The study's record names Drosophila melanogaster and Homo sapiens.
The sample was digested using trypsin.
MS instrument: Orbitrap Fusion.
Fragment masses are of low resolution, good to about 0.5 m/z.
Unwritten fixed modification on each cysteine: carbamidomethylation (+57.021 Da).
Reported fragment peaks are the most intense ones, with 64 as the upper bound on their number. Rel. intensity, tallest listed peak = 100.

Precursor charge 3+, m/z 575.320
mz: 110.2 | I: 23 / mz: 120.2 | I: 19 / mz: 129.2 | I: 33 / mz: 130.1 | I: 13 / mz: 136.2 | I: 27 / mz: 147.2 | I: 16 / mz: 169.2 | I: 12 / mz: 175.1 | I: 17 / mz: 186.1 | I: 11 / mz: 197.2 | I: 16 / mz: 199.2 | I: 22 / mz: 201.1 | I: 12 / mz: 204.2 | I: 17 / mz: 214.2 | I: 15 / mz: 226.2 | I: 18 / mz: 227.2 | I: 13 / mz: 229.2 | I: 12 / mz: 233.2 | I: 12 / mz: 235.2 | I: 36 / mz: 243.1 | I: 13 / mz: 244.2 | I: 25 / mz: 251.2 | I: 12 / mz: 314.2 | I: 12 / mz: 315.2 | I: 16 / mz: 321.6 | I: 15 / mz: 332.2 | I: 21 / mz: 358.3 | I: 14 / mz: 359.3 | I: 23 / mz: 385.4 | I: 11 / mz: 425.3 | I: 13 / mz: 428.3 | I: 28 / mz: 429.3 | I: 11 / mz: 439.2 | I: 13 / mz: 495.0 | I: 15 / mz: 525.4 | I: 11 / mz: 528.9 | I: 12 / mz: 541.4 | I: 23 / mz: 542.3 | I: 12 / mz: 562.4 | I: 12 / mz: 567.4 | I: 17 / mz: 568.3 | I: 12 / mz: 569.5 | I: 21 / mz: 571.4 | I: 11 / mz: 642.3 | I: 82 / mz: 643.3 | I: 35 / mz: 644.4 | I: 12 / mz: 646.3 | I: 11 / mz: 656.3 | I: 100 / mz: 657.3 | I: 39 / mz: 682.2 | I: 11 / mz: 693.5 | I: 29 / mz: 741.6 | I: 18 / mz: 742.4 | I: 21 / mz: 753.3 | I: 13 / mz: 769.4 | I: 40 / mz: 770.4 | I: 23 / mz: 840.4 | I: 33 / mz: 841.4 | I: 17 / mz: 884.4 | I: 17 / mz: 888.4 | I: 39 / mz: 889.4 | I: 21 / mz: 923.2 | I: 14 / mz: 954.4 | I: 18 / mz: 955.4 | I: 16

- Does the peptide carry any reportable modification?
  No, none to report.

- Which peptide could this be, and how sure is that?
  RATVIDLANQPNVQGK
Certainty: 99%

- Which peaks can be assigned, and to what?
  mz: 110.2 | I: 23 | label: ? / mz: 120.2 | I: 19 | label: ? / mz: 129.2 | I: 33 | label: a1+ or y1-H2O+ / mz: 130.1 | I: 13 | label: ? / mz: 136.2 | I: 27 | label: ? / mz: 147.2 | I: 16 | label: y1+ / mz: 169.2 | I: 12 | label: ? / mz: 175.1 | I: 17 | label: ? / mz: 186.1 | I: 11 | label: ? / mz: 197.2 | I: 16 | label: ? / mz: 199.2 | I: 22 | label: ? / mz: 201.1 | I: 12 | label: ? / mz: 204.2 | I: 17 | label: y2+ / mz: 214.2 | I: 15 | label: ? / mz: 226.2 | I: 18 | label: ? / mz: 227.2 | I: 13 | label: ? / mz: 229.2 | I: 12 | label: ? / mz: 233.2 | I: 12 | label: ? / mz: 235.2 | I: 36 | label: ? / mz: 243.1 | I: 13 | label: ? / mz: 244.2 | I: 25 | label: ? / mz: 251.2 | I: 12 | label: ? / mz: 314.2 | I: 12 | label: ? / mz: 315.2 | I: 16 | label: ? / mz: 321.6 | I: 15 | label: y6++ / mz: 332.2 | I: 21 | label: y3+ / mz: 358.3 | I: 14 | label: ? / mz: 359.3 | I: 23 | label: ? / mz: 385.4 | I: 11 | label: b7++ / mz: 425.3 | I: 13 | label: ? / mz: 428.3 | I: 28 | label: b4+ / mz: 429.3 | I: 11 | label: b4+ M+1 / mz: 439.2 | I: 13 | label: ? / mz: 495.0 | I: 15 | label: ? / mz: 525.4 | I: 11 | label: ? / mz: 528.9 | I: 12 | label: ? / mz: 541.4 | I: 23 | label: b5+ / mz: 542.3 | I: 12 | label: ? / mz: 562.4 | I: 12 | label: ? / mz: 567.4 | I: 17 | label: ? / mz: 568.3 | I: 12 | label: ? / mz: 569.5 | I: 21 | label: prec-H2O+++ / mz: 571.4 | I: 11 | label: ? / mz: 642.3 | I: 82 | label: y6+ / mz: 643.3 | I: 35 | label: y6+ M+1 / mz: 644.4 | I: 12 | label: ? / mz: 646.3 | I: 11 | label: ? / mz: 656.3 | I: 100 | label: b6+ / mz: 657.3 | I: 39 | label: b6+ M+1 / mz: 682.2 | I: 11 | label: ? / mz: 693.5 | I: 29 | label: ? / mz: 741.6 | I: 18 | label: ? / mz: 742.4 | I: 21 | label: ? / mz: 753.3 | I: 13 | label: y7-NH3+ / mz: 769.4 | I: 40 | label: b7+ / mz: 770.4 | I: 23 | label: y7+ / mz: 840.4 | I: 33 | label: b8+ / mz: 841.4 | I: 17 | label: b8+ M+1 / mz: 884.4 | I: 17 | label: y8+ / mz: 888.4 | I: 39 | label: ? / mz: 889.4 | I: 21 | label: ? / mz: 923.2 | I: 14 | label: ? / mz: 954.4 | I: 18 | label: ? / mz: 955.4 | I: 16 | label: ?